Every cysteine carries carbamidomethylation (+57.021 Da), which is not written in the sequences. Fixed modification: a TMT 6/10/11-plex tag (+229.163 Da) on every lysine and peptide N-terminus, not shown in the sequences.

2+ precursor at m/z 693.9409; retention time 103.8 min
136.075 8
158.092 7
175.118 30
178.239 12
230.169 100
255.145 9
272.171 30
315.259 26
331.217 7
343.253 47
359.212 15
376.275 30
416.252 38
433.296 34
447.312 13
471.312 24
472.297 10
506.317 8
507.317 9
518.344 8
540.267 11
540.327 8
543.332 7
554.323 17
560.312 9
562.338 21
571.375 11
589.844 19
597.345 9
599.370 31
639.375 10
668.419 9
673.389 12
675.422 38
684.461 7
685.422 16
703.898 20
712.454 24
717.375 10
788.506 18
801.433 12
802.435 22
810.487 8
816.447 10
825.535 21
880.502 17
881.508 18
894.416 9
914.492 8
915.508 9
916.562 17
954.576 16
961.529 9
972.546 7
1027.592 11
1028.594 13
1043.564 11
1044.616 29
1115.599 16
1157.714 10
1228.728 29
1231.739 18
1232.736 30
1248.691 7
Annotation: y1 +K at 376.28, y2 +G at 433.30, y3 +E at 562.34, y4 +I at 675.42, y5 +I at 788.51, y6 +Q at 916.56, y7 +Q at 1044.62, b1 +I at 343.25, b2 +Q at 471.31, b3 +Q at 599.37, b4 +I at 712.45, b5 +I at 825.54, b6 +E at 954.58, y7-NH3 at 1027.59, a1 at 315.26, a3 at 571.38, a4 at 684.46, precursor-NH3++ at 685.42, intact tag at 230.17, y7-NH3 13C at 1028.59
Interpretation: IQQIIEGK (prob. 99%)
Modified residues: only the fixed ones
Theoretical neutral mass: 1385.8648 Da
Precursor neutral mass: 1385.867 Da
Order not shown by the fragments: none

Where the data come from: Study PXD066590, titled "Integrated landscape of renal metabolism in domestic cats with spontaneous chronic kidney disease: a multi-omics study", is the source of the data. The biological source of the sample is Felis catus. Conditions of this sample: material: kidney cortex. The proteins underwent trypsin digestion. Run on Orbitrap Fusion Lumos.